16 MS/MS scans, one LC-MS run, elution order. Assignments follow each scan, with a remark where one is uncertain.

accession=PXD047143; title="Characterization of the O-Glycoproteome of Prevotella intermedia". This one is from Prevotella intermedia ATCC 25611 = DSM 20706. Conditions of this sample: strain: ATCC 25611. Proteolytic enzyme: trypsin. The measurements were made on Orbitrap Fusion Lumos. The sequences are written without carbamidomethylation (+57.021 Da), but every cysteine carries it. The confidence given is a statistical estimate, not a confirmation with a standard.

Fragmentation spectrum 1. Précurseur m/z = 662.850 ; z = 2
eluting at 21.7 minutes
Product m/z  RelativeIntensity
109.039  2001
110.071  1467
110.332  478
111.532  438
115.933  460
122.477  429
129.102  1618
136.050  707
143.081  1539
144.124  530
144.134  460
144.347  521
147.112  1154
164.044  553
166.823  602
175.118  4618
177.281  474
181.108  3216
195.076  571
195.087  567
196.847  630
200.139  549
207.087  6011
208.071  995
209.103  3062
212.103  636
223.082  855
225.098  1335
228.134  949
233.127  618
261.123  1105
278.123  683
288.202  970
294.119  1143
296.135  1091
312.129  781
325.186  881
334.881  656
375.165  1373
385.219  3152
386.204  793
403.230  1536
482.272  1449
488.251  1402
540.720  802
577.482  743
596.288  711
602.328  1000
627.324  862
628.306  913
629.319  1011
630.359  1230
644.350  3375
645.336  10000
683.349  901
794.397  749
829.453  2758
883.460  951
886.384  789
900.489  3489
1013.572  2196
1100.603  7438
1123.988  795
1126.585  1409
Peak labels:
m/z 110.071: Imm-H
m/z 129.102: y(1)-18
m/z 147.112: y(1)
m/z 200.139: y(2)-18
m/z 207.087: b(2)-18
m/z 225.098: b(2)
m/z 228.134: internal-GGI
m/z 294.119: b(3)-18
m/z 312.129: b(3)
m/z 385.219: y(4)-18
m/z 386.204: y(4)-17
m/z 403.230: y(4)
m/z 630.359: y(7)
m/z 829.453: y(9)
m/z 883.460: y(10)-17
m/z 900.489: y(10)
m/z 1013.572: y(11)
m/z 1100.603: y(12)
Peptide matches:
- AH[Oxidation]SIAAQGGINAAK, 75%

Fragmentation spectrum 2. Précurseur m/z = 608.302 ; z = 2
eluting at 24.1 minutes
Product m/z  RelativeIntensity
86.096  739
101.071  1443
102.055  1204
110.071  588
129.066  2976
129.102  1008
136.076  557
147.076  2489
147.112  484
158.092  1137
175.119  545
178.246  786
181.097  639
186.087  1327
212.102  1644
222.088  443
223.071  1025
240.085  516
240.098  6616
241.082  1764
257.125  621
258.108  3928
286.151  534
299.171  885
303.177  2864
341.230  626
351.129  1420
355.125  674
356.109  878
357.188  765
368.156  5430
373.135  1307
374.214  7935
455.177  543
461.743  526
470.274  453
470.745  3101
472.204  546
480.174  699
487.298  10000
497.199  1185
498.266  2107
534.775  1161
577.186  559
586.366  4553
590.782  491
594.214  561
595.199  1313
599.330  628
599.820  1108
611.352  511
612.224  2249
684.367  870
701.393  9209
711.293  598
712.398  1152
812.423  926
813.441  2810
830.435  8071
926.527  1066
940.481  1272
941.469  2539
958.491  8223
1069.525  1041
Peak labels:
m/z 86.096: Imm-L/I
m/z 101.071: Imm-Q
m/z 102.055: a(1)
m/z 129.066: y(1)-18
m/z 147.076: y(1)
m/z 240.098: b(2)-18
m/z 241.082: b(2)-17
m/z 257.125: internal-QQ
m/z 258.108: b(2)
m/z 286.151: y(2)-17
m/z 303.177: y(2)
m/z 341.230: internal-IAR
m/z 355.125: internal-QED-18
m/z 357.188: y(3)-17
m/z 368.156: b(3)-18
m/z 373.135: internal-QED
m/z 374.214: y(3)
m/z 470.274: y(4)-17
m/z 470.745: y(8)-18(2+)
m/z 472.204: internal-QEDV
m/z 487.298: y(4)
m/z 497.199: b(4)-18
m/z 534.775: y(9)-18(2+)
m/z 586.366: y(5)
m/z 612.224: b(5)-18
m/z 684.367: y(6)-17
m/z 701.393: y(6)
m/z 711.293: b(6)-18
m/z 812.423: y(7)-18
m/z 830.435: y(7)
m/z 940.481: y(8)-18
m/z 941.469: y(8)-17
m/z 958.491: y(8)
m/z 1069.525: b(9)
Peptide matches:
- EQQEDVIARQ, 99%

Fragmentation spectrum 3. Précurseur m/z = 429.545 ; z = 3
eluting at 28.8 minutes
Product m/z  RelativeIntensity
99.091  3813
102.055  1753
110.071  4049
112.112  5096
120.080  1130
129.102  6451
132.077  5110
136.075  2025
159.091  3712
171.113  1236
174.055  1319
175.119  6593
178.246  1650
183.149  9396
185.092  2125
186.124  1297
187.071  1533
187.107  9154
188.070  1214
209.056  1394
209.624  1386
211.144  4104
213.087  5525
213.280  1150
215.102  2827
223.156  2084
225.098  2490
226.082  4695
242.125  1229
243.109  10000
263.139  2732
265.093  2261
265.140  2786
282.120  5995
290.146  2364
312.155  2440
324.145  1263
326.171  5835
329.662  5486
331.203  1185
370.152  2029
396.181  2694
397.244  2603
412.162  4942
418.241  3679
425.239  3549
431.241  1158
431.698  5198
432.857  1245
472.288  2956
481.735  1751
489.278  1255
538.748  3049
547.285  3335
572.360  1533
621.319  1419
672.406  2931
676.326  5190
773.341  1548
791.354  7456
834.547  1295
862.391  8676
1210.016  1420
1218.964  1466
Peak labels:
m/z 102.055: Imm-E
m/z 112.112: a(1)
m/z 171.113: internal-VA
m/z 175.119: y(1)
m/z 183.149: a(2)
m/z 187.071: internal-AD
m/z 187.107: internal-DV-28
m/z 209.624: y(3)(2+)
m/z 211.144: b(2)
m/z 215.102: internal-DV
m/z 265.140: y(4)-18(2+)
m/z 290.146: y(2)
m/z 326.171: b(3)
m/z 329.662: y(5)-18(2+)
m/z 396.181: y(6)(2+)
m/z 397.244: a(4)
m/z 418.241: y(3)
m/z 425.239: b(4)
m/z 431.698: y(7)(2+)
m/z 538.748: y(9)(2+)
m/z 547.285: y(4)
m/z 676.326: y(5)
m/z 773.341: y(6)-18
m/z 791.354: y(6)
m/z 862.391: y(7)
Peptide matches:
- [Delta:H(2)C(2)]-LADVADEEKDR, 85%

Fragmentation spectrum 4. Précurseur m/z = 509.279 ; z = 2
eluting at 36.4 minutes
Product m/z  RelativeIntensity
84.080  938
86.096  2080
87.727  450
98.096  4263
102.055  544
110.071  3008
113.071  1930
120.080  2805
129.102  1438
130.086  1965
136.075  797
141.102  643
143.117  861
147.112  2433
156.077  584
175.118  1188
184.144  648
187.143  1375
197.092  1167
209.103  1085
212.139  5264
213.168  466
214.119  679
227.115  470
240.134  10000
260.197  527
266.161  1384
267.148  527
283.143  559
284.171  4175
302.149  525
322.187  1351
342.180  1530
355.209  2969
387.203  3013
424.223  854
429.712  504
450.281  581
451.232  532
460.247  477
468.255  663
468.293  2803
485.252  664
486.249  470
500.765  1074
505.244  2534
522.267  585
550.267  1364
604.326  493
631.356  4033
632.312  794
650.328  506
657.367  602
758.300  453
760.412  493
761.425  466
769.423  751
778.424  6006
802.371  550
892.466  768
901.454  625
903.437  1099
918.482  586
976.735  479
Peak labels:
m/z 84.080: Imm-K-17
m/z 86.096: Imm-L/I
m/z 98.096: a(1)
m/z 110.071: Imm-H
m/z 120.080: Imm-F
m/z 129.102: y(1)-18
m/z 130.086: y(1)-17
m/z 136.075: Imm-Y
m/z 147.112: y(1)
m/z 209.103: internal-AH
m/z 212.139: a(2)
m/z 240.134: b(2)
m/z 266.161: y(2)-18
m/z 267.148: y(2)-17
m/z 284.171: y(2)
m/z 322.187: internal-IAH
m/z 355.209: y(3)
m/z 387.203: b(3)
m/z 424.223: internal-FYI
m/z 450.281: y(4)-18
m/z 468.293: y(4)
m/z 485.252: internal-YIAH
m/z 500.765: precursor-17(2+)
m/z 522.267: a(4)
m/z 550.267: b(4)
m/z 631.356: y(5)
m/z 778.424: y(6)
m/z 892.466: y(7)
Peptide matches:
- [Delta:H(2)C(2)]-VNFYIAHK, 80%

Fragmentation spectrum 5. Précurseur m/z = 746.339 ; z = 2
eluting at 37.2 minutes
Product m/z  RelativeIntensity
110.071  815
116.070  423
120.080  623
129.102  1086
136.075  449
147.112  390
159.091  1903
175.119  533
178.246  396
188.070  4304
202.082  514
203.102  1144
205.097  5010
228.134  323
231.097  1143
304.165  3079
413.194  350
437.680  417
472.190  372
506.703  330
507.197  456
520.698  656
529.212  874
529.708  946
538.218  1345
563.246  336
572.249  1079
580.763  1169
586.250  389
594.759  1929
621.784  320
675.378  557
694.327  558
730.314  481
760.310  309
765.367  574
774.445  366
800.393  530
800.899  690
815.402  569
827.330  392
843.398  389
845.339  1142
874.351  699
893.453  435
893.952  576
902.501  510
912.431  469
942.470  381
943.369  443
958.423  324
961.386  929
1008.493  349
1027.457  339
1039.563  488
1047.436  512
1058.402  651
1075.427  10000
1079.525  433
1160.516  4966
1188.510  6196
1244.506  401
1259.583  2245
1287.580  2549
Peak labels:
m/z 159.091: Imm-W
m/z 202.082: internal-NS
m/z 203.102: a(2)
m/z 205.097: y(1)
m/z 228.134: internal-NI
m/z 231.097: b(2)
m/z 304.165: y(2)
m/z 437.680: b(7)(2+)
m/z 472.190: b(8)-18(2+)
m/z 529.212: b(9)-18(2+)
m/z 529.708: b(9)-17(2+)
m/z 538.218: b(9)(2+)
m/z 586.250: b(10)-17(2+)
m/z 594.759: b(10)(2+)
m/z 760.310: b(6)
m/z 843.398: y(7)-18
m/z 874.351: b(7)
m/z 943.369: b(8)-18
m/z 961.386: b(8)
m/z 1047.436: a(9)
m/z 1058.402: b(9)-17
m/z 1075.427: b(9)
m/z 1160.516: a(10)
m/z 1188.510: b(10)
m/z 1259.583: a(11)
m/z 1287.580: b(11)
Peptide matches:
- SE[Methyl]DERENSNIVW, 85%

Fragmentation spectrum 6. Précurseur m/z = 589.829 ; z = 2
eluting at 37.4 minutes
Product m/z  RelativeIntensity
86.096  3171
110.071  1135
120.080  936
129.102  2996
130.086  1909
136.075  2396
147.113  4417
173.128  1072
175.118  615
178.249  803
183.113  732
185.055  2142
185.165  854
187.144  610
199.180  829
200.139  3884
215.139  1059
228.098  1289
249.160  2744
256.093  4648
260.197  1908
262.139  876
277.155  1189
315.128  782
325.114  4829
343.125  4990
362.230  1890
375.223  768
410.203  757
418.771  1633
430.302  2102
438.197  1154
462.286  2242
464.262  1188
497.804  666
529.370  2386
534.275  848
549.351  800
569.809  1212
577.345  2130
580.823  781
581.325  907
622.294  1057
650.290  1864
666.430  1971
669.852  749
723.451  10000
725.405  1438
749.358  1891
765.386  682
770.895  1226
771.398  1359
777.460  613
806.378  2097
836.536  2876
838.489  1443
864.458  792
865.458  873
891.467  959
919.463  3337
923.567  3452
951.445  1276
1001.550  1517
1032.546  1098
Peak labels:
m/z 86.096: Imm-L/I
m/z 110.071: Imm-H
m/z 129.102: y(1)-18
m/z 130.086: y(1)-17
m/z 147.113: y(1)
m/z 185.055: b(2)
m/z 228.098: a(3)
m/z 256.093: b(3)
m/z 260.197: y(2)
m/z 315.128: a(4)
m/z 325.114: b(4)-18
m/z 343.125: b(4)
m/z 362.230: y(7)(2+)
m/z 418.771: y(8)(2+)
m/z 430.302: y(4)
m/z 438.197: b(5)-18
m/z 462.286: y(9)(2+)
m/z 497.804: y(10)(2+)
m/z 529.370: y(5)
m/z 580.823: precursor-18(2+)
m/z 581.325: precursor-18(2+)+i
m/z 622.294: a(7)
m/z 650.290: b(7)
m/z 666.430: y(6)
m/z 723.451: y(7)
m/z 749.358: b(8)
m/z 806.378: b(9)
m/z 836.536: y(8)
m/z 891.467: a(10)
m/z 919.463: b(10)
m/z 923.567: y(9)
m/z 1032.546: b(11)
Peptide matches:
- SD[Dehydrated]ASLGHVGLLK, 60%
- S[Dehydrated]DASLGHVGLLK, 30%

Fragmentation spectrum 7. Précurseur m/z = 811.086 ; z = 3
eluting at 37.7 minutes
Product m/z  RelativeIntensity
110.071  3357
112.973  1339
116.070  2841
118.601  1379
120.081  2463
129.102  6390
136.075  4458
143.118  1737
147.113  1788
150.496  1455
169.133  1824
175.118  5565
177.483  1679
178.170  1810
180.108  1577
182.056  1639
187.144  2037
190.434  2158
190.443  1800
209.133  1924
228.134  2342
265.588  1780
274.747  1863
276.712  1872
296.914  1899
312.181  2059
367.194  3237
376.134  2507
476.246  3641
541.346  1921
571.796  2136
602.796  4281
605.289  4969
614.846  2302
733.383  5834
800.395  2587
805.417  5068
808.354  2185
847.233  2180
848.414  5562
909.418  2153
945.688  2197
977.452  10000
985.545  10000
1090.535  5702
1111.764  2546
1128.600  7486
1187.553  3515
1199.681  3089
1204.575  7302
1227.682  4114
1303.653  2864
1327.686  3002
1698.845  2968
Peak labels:
m/z 120.081: Imm-F
m/z 175.118: y(1)
m/z 187.144: a(2)
m/z 228.134: internal-NL
m/z 367.194: y(6)(2+)
m/z 476.246: y(4)
m/z 541.346: b(5)
m/z 602.796: y(10)(2+)
m/z 605.289: y(5)
m/z 733.383: y(6)
m/z 805.417: precursor-17(3+)
m/z 848.414: y(7)
m/z 977.452: y(8)
m/z 985.545: b(9)
m/z 1090.535: y(9)
m/z 1128.600: b(10)
m/z 1187.553: y(10)-17
m/z 1199.681: a(11)
m/z 1204.575: y(10)
m/z 1227.682: b(11)
m/z 1303.653: y(11)
m/z 1698.845: b(15)
Peptide matches:
- ITGIRPAFEE[Methyl]VNLEDKEATER, 90%

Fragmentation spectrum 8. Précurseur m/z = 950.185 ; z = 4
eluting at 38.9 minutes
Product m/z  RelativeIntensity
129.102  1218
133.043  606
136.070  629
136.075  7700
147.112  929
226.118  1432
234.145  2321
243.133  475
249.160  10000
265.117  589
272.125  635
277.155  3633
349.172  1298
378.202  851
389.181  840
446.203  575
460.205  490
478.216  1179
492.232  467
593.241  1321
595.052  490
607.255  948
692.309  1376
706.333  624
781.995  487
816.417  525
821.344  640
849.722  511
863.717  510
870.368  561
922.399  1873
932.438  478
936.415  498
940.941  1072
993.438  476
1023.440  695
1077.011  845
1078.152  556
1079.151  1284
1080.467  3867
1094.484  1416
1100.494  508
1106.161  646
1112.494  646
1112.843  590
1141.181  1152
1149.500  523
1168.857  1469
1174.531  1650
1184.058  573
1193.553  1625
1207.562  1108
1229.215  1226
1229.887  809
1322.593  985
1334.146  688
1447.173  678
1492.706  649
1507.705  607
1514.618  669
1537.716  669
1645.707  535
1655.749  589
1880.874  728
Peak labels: -
Peptide matches: unknown

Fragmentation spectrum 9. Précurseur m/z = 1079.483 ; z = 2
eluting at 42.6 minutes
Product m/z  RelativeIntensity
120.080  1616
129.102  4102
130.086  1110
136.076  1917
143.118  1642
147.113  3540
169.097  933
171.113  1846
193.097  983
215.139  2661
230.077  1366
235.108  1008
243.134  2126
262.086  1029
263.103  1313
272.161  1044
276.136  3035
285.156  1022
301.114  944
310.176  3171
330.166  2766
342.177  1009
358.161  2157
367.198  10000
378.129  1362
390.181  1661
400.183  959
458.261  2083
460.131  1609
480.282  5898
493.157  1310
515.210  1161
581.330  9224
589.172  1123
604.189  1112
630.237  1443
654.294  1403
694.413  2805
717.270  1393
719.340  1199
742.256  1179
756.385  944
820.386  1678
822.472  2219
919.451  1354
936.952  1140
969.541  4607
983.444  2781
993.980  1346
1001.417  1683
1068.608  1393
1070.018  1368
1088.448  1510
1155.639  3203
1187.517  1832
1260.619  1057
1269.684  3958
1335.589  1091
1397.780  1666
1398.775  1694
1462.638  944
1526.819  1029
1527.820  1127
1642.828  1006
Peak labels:
m/z 120.080: Imm-F
m/z 136.076: Imm-Y
m/z 215.139: a(2)
m/z 243.134: b(2)
m/z 330.166: y(3)
m/z 358.161: b(3)
m/z 458.261: y(4)
m/z 717.270: b(6)-18
m/z 719.340: y(6)
m/z 756.385: y(7)-64
m/z 820.386: y(7)
m/z 919.451: y(8)-64
m/z 983.444: y(8)
m/z 1260.619: y(11)-64
Peptide matches:
- LEDFDDVQNVYTNM[Oxidation]KPAE[Methyl], 40%

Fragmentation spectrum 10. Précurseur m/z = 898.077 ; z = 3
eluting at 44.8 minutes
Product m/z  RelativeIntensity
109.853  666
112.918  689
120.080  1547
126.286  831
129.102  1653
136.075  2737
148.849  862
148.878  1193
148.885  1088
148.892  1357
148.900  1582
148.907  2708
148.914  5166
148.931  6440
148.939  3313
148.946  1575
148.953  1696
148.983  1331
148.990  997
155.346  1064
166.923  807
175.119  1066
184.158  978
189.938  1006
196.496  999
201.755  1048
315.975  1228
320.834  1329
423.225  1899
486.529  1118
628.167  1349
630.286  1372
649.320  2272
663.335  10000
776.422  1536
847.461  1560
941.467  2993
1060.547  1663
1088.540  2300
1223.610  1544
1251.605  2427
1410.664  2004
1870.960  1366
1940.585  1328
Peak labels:
m/z 120.080: Imm-F
m/z 129.102: y(1)-18
m/z 136.075: Imm-Y
m/z 423.225: y(3)
m/z 630.286: b(5)
m/z 663.335: y(5)
m/z 776.422: y(6)
m/z 847.461: y(7)
m/z 941.467: b(8)
m/z 1060.547: a(9)
m/z 1088.540: b(9)
m/z 1223.610: a(10)
m/z 1251.605: b(10)
Peptide matches:
- TEENRPLTFYTGCEM[Oxidation]ALPE[Methyl]FEK, 40%

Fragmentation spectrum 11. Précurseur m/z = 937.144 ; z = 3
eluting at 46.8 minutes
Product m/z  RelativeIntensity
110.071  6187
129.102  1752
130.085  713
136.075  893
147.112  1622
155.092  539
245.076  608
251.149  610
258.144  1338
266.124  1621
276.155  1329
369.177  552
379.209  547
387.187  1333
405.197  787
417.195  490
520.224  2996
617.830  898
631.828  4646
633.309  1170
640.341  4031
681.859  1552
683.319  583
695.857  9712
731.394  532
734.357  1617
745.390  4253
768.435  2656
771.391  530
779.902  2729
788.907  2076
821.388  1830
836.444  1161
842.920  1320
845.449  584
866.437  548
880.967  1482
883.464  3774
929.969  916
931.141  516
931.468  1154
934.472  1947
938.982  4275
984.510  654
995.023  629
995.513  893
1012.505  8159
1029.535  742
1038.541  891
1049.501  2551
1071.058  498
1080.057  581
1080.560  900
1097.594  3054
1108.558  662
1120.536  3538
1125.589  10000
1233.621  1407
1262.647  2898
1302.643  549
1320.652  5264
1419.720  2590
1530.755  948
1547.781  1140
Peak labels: -
Peptide matches: no confident match

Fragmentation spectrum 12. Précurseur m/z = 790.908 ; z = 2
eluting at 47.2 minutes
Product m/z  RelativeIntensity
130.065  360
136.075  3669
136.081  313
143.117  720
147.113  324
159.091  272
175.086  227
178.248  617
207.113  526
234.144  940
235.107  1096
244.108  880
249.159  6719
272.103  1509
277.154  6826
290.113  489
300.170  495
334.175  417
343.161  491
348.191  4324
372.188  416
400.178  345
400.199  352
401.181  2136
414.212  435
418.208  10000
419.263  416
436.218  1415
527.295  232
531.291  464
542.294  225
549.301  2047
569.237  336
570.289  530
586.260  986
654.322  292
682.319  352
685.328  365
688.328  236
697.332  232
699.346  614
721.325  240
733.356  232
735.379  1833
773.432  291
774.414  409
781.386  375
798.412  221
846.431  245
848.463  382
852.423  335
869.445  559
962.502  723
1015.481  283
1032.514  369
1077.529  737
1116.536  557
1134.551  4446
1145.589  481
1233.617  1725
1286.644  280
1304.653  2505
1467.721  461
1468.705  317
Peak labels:
m/z 136.075: Imm-Y
m/z 147.113: y(1)
m/z 159.091: Imm-W
m/z 207.113: internal-YA-28
m/z 234.144: y(2)
m/z 235.107: internal-YA
m/z 249.159: a(2)
m/z 272.103: internal-W[Oxidation]S-18
m/z 277.154: b(2)
m/z 290.113: internal-W[Oxidation]S
m/z 300.170: internal-LW
m/z 334.175: internal-YAV
m/z 343.161: internal-DNL
m/z 348.191: b(3)
m/z 400.178: internal-GDNL
m/z 414.212: internal-NLW
m/z 418.208: y(3)-18
m/z 436.218: y(3)
m/z 527.295: internal-NLWL
m/z 531.291: y(4)-18
m/z 549.301: y(4)
m/z 733.356: b(7)
m/z 735.379: y(5)
m/z 846.431: b(8)
m/z 848.463: y(6)
m/z 962.502: y(7)
m/z 1015.481: b(9)-17
m/z 1032.514: b(9)
m/z 1077.529: y(8)
m/z 1116.536: y(9)-18
m/z 1134.551: y(9)
m/z 1145.589: b(10)
m/z 1233.617: y(10)
m/z 1286.644: y(11)-18
m/z 1304.653: y(11)
m/z 1467.721: y(12)
Peptide matches:
- IYAVGDNLWLW[Oxidation]SK, 90%

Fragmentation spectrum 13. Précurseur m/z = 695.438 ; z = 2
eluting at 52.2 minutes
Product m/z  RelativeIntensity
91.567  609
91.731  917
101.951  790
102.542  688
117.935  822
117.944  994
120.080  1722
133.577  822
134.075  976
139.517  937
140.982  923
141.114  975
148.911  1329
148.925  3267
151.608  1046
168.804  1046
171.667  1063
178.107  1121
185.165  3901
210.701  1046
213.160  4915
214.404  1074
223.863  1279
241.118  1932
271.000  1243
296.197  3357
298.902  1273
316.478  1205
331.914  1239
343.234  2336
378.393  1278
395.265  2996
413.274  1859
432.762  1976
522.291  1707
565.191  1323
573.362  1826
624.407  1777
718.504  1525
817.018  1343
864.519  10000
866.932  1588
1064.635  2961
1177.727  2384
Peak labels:
m/z 185.165: a(2)
m/z 213.160: b(2)
m/z 241.118: internal-PE[Methyl]
m/z 343.234: y(3)
m/z 395.265: b(4)-18
m/z 413.274: b(4)
m/z 432.762: y(8)(2+)
m/z 522.291: internal-PE[Methyl]PLA
m/z 624.407: y(6)
m/z 864.519: y(8)
m/z 1064.635: y(10)
m/z 1177.727: y(11)
Peptide matches:
- IVLSLPE[Methyl]PLAPVK, 90%

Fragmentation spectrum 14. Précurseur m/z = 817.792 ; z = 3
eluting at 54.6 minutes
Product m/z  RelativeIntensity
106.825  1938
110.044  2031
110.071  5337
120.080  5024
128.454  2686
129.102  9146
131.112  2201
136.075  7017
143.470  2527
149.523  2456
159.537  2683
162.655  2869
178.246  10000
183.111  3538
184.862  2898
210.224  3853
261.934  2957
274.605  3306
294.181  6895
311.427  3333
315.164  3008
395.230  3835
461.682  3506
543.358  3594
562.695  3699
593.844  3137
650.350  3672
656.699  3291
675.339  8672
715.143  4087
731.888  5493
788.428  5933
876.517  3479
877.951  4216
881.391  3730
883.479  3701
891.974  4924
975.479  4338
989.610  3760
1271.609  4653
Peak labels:
m/z 110.071: Imm-H
m/z 120.080: Imm-F
m/z 129.102: y(1)-18
m/z 294.181: y(2)
m/z 315.164: internal-NSL
m/z 650.350: y(5)
m/z 675.339: b(13)(2+)
m/z 731.888: b(14)(2+)
m/z 788.428: b(15)(2+)
m/z 876.517: y(7)
m/z 891.974: y(16)(2+)
m/z 989.610: y(8)
Peptide matches:
- KNSLILN[Deamidated]GGNEHALIILENIFK, 65%
- KNSLILNGGN[Deamidated]EHALIILENIFK, 15%

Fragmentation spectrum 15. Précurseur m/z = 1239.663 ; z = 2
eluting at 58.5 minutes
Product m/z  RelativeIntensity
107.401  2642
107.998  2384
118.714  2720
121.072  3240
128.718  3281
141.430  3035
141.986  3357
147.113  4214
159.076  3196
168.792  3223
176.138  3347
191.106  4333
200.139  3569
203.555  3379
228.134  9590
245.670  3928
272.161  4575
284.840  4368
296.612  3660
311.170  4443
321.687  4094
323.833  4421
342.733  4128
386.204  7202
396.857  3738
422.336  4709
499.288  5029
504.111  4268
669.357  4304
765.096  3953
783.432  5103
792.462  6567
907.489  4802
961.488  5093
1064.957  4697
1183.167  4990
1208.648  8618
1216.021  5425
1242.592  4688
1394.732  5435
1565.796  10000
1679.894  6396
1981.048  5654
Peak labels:
m/z 147.113: y(1)
m/z 159.076: b(2)
m/z 272.161: b(3)
m/z 386.204: b(4)
m/z 499.288: b(5)
m/z 669.357: b(7)-18
m/z 783.432: b(8)-17
m/z 792.462: y(6)
m/z 907.489: y(7)
m/z 1208.648: y(10)
m/z 1394.732: y(11)
m/z 1565.796: y(13)
Peptide matches:
- SAINITSLLGNWTSLDKNFE[Methyl]IK, 35%

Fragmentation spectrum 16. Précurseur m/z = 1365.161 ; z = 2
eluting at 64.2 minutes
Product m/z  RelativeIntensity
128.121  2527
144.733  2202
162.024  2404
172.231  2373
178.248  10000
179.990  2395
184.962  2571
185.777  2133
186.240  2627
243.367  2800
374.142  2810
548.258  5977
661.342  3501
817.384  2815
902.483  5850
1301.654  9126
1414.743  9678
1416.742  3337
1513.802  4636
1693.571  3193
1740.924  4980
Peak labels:
m/z 374.142: internal-NW[Oxidation]G
m/z 548.258: y(4)
m/z 661.342: y(5)
m/z 902.483: y(7)
m/z 1301.654: y(11)
m/z 1414.743: y(12)
m/z 1513.802: y(13)
m/z 1740.924: y(15)
Peptide matches:
- MANDLNDGGTNLVLGNLDQLINW[Oxidation]GR, 35%